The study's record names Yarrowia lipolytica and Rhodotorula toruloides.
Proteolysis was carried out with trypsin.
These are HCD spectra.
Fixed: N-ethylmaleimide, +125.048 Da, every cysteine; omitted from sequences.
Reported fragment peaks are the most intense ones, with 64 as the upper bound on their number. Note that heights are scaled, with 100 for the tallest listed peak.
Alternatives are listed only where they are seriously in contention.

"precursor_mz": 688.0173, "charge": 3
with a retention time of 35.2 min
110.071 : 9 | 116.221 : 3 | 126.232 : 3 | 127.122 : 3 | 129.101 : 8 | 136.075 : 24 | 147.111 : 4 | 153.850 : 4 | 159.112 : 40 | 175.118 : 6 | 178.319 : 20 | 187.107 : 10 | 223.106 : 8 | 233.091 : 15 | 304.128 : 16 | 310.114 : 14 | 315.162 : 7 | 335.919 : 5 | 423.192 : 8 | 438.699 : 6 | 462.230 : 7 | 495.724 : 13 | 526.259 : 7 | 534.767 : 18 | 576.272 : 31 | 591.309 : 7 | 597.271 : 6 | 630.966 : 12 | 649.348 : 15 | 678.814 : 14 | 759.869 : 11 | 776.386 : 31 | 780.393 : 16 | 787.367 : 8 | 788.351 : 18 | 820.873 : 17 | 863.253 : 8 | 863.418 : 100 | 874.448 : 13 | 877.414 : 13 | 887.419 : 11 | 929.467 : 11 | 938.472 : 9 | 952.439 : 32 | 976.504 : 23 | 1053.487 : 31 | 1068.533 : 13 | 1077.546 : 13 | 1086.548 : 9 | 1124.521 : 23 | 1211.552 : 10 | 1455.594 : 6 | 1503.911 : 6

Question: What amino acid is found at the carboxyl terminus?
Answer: Arginine, symbol R.

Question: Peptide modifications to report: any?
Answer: None to report.

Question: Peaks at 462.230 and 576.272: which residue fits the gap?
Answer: Here the gap is 114.042, a match for asparagine (N) with its residue mass of 114.043.

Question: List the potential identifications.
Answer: SVQTKPESQTLSSINTGER (confidence 0.99)

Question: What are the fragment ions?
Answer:
159.112  a2
175.118  y1
187.107  b2
223.106  y4-17^2+
315.162  b3
462.230  y4
534.767  b10-18^2+
576.272  y5
591.309  b11-18^2+
759.869  y14^2+
776.386  y7
863.418  y8
874.448  y16^2+
929.467  y17-18^2+
938.472  y17^2+
976.504  y9
1068.533  b10-18
1077.546  y10
1086.548  b10